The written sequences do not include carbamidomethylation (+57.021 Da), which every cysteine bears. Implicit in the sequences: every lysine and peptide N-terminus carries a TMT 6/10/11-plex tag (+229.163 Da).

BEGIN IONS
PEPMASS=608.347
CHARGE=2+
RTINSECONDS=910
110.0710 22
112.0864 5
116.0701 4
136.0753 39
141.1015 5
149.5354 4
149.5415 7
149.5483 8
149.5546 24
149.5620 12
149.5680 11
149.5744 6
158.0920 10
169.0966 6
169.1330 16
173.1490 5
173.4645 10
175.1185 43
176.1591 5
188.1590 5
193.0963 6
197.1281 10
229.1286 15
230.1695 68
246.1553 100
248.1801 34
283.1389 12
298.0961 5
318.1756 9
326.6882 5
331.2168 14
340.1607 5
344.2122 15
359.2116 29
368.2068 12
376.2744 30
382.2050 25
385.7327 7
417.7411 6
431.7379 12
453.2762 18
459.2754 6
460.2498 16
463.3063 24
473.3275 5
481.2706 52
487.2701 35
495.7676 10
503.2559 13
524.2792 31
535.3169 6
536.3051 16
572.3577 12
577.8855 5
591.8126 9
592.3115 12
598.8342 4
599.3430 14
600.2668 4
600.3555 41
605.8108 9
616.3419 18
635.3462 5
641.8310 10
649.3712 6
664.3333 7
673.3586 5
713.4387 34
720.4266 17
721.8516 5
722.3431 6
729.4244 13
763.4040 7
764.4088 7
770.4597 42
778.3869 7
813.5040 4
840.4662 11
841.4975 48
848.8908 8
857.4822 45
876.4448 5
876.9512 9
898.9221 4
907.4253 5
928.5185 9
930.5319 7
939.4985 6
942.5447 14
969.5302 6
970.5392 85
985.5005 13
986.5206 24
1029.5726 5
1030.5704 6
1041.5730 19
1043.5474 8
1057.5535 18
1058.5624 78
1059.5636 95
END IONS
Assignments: [(175.1185, "y1 +R"), (246.1553, "y2 +A"), (503.2559, "y5 +GAE"), (616.3419, "y6 +L"), (729.4244, "y7 +I"), (857.4822, "y8 +Q"), (359.2116, "b1 +E"), (487.2701, "b2 +Q"), (600.3555, "b3 +I"), (713.4387, "b4 +L"), (770.4597, "b5 +G"), (841.4975, "b6 +A"), (970.5392, "b7 +E"), (1041.5730, "b8 +A"), (158.0920, "y1-NH3"), (229.1286, "y2-NH3"), (331.2168, "a1"), (459.2754, "a2"), (572.3577, "a3"), (813.5040, "a6"), (942.5447, "a7"), (599.3430, "parent-H2O(2+)"), (112.0864, "immonium R-NH3"), (230.1695, "whole tag")]
First choice: EQILGAEAR
Posterior probability: 0.99
Modifications: only the fixed ones | Calculated mass: 1214.6822 Da | Cleavages seen: 8 of 8 | Precursor neutral mass: 1214.679 Da

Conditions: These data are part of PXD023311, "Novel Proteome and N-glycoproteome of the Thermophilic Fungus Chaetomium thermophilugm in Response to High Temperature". Sample: Thermochaetoides thermophila. Experimental condition: strain: CGMCC 3.17990; material: mycelium; medium: CCM medium; time: 3 days growth; temperature: 30, 50 and 55 °C mixed in one TMT set; fraction: 9. Protease for the digest: trypsin. The measurements used Q Exactive Plus as the mass spectrometer and HCD for fragmentation.